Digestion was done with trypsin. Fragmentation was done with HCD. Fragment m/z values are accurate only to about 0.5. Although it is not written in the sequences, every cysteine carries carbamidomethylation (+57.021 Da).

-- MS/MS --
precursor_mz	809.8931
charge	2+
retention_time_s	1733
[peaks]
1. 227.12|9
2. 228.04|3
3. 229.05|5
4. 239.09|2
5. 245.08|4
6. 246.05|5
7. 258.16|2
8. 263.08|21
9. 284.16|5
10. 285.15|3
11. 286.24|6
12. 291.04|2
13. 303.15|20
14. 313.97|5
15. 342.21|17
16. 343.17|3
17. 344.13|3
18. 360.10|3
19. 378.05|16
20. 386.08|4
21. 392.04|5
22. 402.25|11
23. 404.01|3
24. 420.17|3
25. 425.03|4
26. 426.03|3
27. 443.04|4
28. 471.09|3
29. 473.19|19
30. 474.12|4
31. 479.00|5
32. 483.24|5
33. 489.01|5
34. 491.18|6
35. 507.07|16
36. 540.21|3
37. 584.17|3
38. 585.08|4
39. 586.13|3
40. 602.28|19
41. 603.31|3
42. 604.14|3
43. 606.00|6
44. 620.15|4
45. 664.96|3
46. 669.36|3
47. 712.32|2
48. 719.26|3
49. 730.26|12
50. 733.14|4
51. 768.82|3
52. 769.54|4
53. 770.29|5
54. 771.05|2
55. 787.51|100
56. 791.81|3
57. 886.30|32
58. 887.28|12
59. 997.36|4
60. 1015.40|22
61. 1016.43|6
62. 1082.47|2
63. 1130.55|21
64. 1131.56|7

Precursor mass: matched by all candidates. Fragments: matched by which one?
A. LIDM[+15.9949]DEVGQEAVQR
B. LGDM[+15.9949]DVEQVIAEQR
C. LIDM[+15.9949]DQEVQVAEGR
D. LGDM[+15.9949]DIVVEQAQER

Answer A: LIDM[+15.9949]DEVGQEAVQR.

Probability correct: 99%
Peaks accounted for:
m/z 227.12: b2
m/z 303.15: y2
m/z 342.21: b3
m/z 402.25: y3
m/z 471.09: b4-H2O
m/z 473.19: y4
m/z 474.12: y4 M+1
m/z 602.28: y5
m/z 603.31: y5 M+1
m/z 604.14: b5
m/z 712.32: y6-H2O
m/z 730.26: y6
m/z 733.14: b6
m/z 770.29: y7-NH3
m/z 787.51: y7
m/z 886.30: y8
m/z 887.28: y8 M+1
m/z 1015.40: y9
m/z 1016.43: y9 M+1
m/z 1130.55: y10
m/z 1131.56: y10 M+1